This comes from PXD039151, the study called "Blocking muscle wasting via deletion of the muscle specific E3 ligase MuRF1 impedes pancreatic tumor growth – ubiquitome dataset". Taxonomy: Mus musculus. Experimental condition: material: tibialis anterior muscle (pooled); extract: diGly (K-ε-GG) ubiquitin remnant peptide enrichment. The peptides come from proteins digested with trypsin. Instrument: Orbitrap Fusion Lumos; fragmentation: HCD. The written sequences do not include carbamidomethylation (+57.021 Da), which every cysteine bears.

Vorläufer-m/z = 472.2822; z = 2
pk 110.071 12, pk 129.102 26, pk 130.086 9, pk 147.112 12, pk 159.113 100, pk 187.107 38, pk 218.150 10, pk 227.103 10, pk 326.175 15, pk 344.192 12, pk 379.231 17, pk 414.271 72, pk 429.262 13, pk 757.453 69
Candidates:
  SVTK[GG]PVAK (prob. 99%)
Mods: a diglycine remnant of ubiquitin on K4
Mass error: +0.0 ppm
Matched intensity: 88%
Bond coverage: 4 of 7
Protein: Junctophilin-1 (Jph1, Q9ET80)
Species: Mus musculus
Interpreted peaks: 129.102 = y1-18, 130.086 = y1-17, 147.112 = y1, 159.113 = a2, 187.107 = b2, 218.150 = y2, 344.192 = int TK[GG], 379.231 = y6(2+), 414.271 = y4, 757.453 = y6